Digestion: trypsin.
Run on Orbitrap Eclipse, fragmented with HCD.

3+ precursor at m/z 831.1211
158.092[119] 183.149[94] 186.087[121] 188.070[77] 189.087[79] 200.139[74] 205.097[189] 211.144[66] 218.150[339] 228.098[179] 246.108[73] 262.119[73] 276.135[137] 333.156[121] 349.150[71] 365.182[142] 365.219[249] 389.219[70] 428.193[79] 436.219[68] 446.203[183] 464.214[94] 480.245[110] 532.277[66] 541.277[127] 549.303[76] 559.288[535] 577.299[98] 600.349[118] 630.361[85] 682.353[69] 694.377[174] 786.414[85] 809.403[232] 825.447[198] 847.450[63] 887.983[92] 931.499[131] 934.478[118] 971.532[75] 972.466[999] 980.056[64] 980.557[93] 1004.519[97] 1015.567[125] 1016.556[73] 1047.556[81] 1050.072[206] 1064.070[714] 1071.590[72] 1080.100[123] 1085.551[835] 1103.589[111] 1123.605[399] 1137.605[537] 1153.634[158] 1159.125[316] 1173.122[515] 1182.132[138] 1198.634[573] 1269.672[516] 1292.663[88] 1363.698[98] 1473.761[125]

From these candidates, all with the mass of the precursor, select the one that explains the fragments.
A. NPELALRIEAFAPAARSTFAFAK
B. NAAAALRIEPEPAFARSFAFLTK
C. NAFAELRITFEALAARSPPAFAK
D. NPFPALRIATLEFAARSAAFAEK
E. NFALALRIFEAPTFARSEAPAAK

C, which is NAFAELRITFEALAARSPPAFAK. Matched fragment ions of the b and y series: 5 for A, 3 for B, 19 for C, 2 for D and 9 for E.

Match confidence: 0.99
Assigned peaks:
b20^2 1064.070
b21^2 1137.605
b22^2 1173.122
y2 218.150
y3 365.219
parent-NH3^3 825.447
y21^2 1153.634
b17^2 931.499
y10 1015.567
y20^2 1080.100
b3 333.156
b2 186.087
a2 158.092
y12^2 600.349
b12 1363.698
y18^2 13C 980.557
b16^2 887.983
b11 1292.663
y6 630.361
y2-H2O 200.139
b9 1016.556
y20-NH3^2 1071.590
b12^2 682.353
y18^2 980.056